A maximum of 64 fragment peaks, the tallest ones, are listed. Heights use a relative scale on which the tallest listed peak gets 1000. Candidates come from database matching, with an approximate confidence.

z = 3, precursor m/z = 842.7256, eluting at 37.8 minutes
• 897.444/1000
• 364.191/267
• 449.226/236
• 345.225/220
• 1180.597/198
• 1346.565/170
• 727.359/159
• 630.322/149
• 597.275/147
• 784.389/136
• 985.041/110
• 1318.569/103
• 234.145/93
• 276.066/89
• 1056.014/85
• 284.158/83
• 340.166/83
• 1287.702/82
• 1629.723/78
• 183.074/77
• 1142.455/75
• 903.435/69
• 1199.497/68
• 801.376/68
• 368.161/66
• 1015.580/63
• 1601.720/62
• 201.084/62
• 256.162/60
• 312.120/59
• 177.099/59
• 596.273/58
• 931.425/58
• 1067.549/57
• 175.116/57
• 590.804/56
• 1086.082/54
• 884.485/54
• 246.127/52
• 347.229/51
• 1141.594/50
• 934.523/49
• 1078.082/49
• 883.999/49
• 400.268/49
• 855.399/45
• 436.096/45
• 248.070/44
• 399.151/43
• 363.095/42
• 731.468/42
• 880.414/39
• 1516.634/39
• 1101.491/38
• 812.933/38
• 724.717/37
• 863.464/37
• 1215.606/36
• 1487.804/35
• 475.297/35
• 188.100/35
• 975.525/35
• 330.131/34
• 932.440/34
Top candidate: GDDGAP[+15.9949]GRDGLDGFP[+15.9949]GLP[+15.9949]GPP[+15.9949]GDGIR (35%); alternatively anything else (65%)
Measured neutral mass: 2525.155 Da
What each peak is:
y3 345.225
y7^2 364.191
y9^2 449.226
y12^2 590.804
y6 630.322
y8 784.389
y9-NH3 880.414
y9 897.444
y21^2 1056.014
y11 1067.549
y12 1180.597
b13 1199.497
a14 1318.569
b14 1346.565
b16 1516.634
a17 1601.720
b17 1629.723

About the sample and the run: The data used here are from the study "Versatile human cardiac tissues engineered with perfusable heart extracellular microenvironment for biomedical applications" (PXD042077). The sample under study is from Sus scrofa domesticus. The sample: material: decellularized heart extracellular matrix hydrogel. The proteins had been digested by trypsin. Acquired on Q Exactive HF with HCD.